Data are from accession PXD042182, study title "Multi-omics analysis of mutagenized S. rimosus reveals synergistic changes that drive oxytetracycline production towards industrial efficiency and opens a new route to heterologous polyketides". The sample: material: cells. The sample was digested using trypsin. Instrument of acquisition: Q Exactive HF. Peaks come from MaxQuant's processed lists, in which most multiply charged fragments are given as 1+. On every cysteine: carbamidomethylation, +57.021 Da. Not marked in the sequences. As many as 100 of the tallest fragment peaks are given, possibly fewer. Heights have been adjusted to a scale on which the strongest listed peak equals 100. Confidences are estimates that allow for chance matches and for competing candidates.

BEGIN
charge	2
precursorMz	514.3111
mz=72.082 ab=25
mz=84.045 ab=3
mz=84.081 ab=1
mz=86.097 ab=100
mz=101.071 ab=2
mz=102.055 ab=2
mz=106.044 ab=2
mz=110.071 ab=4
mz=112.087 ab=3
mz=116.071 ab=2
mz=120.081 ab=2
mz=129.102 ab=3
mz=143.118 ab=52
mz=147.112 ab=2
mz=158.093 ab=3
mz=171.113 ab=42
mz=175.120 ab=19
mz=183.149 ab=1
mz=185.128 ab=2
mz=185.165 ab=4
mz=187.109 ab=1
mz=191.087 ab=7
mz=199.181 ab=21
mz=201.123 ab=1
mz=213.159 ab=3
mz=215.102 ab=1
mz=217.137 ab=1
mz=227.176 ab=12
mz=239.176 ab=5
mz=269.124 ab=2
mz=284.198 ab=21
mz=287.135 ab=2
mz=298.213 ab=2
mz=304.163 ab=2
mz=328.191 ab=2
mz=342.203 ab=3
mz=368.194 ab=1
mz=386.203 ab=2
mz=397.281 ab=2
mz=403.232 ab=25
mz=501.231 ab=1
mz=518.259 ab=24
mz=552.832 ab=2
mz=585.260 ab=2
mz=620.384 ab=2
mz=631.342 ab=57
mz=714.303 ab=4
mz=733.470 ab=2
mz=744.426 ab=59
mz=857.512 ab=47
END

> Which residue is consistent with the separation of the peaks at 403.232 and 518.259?
Difference 115.027, in line with aspartate (D) (residue mass 115.027).

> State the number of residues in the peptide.
9 residues in total.

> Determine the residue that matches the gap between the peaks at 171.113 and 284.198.
Taking the difference yields 113.085, in agreement with leucine or isoleucine (L/I), residue mass 113.084.

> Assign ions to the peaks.
| m/z | ion |
|---|---|
| 175.12 | y1 +R |
| 304.16 | y2 +E |
| 403.23 | y3 +V |
| 518.26 | y4 +D |
| 631.34 | y5 +L |
| 744.43 | y6 +L |
| 857.51 | y7 +I |
| 171.11 | b2 +AV |
| 284.20 | b3 +I |
| 397.28 | b4 +L |
| 158.09 | y1-17 |
| 287.14 | y2-17 |
| 386.20 | y3-17 |
| 501.23 | y4-17 |
| 143.12 | a2 |
| 185.17 | int. VI-28 |
| 187.11 | int. DV-28 |
| 199.18 | int. IL-28 |
| 213.16 | int. VI |
| 215.10 | int. DV |
| 227.18 | int. IL |
| 342.20 | int. LLD |
| 72.08 | imm V |
| 84.05 | imm E-18 |
| 86.10 | imm L/I |
| 102.06 | imm E |
| 112.09 | imm R-17 |

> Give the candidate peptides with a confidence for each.
AVILLDVER
Posterior probability: 99%
Also possible: n/a

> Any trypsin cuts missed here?
Missed sites: 0.

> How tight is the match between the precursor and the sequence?
The calculated value is m/z 514.3109, and the resulting error is +0.3 ppm.

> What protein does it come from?
cAMP receptor protein (crp5, A0ABY3Z127), residues 210 to 218.

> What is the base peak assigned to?
m/z 86.097 is imm L/I: the immonium ion of leucine or isoleucine.